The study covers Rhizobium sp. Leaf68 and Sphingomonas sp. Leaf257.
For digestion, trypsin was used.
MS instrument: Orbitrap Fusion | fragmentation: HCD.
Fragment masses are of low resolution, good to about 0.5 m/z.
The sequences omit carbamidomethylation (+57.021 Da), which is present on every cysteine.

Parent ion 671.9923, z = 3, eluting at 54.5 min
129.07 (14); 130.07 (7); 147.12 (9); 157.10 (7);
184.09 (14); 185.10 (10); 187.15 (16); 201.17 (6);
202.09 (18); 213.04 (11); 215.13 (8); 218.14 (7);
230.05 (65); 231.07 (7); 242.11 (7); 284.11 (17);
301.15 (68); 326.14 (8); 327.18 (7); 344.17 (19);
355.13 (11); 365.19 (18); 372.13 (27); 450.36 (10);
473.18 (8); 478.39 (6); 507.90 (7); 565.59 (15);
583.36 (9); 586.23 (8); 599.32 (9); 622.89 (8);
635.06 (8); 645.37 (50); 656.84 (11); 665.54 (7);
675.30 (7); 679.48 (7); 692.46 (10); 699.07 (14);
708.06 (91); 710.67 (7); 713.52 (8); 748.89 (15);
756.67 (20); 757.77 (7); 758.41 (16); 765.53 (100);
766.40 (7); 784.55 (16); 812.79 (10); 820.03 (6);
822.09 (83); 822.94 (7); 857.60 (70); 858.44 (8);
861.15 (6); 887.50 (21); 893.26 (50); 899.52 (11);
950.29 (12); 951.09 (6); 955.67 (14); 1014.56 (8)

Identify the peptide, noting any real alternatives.
NDAAIDGLDDDQRHLFAK
Chance of being right: 0.99

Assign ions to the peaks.
129.07	y1-H2O
147.12	y1
201.17	y2-NH3
202.09	a2
213.04	b2-NH3
218.14	y2
230.05	b2
284.11	b3-NH3
301.15	b3
344.17	a4
355.13	b4-NH3
365.19	y3
372.13	b4
450.36	y7 2+
478.39	y4
507.90	y8 2+
565.59	y9 2+
679.48	y11 2+
699.07	y12-H2O 2+
708.06	y12 2+
765.53	y13 2+
822.09	y14 2+
857.60	y15 2+
893.26	y16 2+
899.52	y7
950.29	y17 2+
1014.56	y8